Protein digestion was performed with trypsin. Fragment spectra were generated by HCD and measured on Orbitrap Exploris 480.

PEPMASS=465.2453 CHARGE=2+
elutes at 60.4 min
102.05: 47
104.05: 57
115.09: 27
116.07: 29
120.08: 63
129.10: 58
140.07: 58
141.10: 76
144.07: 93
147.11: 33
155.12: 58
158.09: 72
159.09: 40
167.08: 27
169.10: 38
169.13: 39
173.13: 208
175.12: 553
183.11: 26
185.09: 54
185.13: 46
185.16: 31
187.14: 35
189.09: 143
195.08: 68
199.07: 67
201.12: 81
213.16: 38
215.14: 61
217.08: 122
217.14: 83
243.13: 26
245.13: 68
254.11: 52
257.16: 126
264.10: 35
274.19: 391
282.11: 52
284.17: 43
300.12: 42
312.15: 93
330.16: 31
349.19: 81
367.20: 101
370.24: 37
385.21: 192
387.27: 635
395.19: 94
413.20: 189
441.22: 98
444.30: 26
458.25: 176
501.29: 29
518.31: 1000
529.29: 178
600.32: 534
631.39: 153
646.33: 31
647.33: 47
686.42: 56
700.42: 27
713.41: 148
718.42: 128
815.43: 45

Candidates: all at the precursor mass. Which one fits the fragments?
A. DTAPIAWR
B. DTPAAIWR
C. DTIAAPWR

(C)
Matched b and y fragment ions: 3 for A, 3 for B and 7 for C.

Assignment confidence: secure, 99%
Assigned peaks:
y1-17 158.09
imm(W) 159.09
y1 175.12
a2 189.09
b2-18 199.07
b2 217.08
b3-18 312.15
b3 330.16
y3-17 441.22
y3 458.25
y4 529.29
y5 600.32
y6 713.41